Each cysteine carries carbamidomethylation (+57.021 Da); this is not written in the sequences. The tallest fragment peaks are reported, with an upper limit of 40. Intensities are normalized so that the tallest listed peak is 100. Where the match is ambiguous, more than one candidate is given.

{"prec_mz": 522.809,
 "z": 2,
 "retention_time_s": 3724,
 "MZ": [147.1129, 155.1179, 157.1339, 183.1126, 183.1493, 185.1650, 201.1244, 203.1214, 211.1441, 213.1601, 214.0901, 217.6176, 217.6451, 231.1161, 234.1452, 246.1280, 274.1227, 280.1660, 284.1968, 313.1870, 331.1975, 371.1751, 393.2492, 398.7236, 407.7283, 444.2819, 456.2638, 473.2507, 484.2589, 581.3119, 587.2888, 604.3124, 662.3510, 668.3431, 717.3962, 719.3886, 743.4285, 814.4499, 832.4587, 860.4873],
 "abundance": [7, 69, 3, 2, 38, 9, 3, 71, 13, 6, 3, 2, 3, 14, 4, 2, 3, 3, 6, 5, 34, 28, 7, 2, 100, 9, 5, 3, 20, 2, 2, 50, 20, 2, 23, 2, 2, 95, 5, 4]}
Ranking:
- IVAVPPFSSK	almost certain, 99%
Mods: none; Molecular formula: C50H81N11O13; Matched intensity: 37%; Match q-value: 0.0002; Protein: Complement C3 (LOC528040, E1B805); Residues: 887-896; Order not fixed by the main ion series: I1-V2, P5-S8
Ion assignments: 147.1129 -> y1, 185.1650 -> a2, 213.1601 -> b2, 234.1452 -> y2, 284.1968 -> b3, 407.7283 -> y8-H2O++, 662.3510 -> y6, 814.4499 -> y8-H2O, 832.4587 -> y8
Likely also present: VMPICLPSK (2+, m/z 522.78): 231.1161 -> b2, 331.1975 -> y3, 444.2819 -> y4, 604.3124 -> y5, 717.3962 -> y6

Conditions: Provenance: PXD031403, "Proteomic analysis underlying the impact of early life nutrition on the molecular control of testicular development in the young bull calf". The analysed material came from Bos taurus. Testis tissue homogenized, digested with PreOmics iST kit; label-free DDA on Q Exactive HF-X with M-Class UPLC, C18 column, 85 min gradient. Sample conditions: material: testes parenchyma. The protein sample was treated with trypsin for digestion. Which fragmentation method? HCD.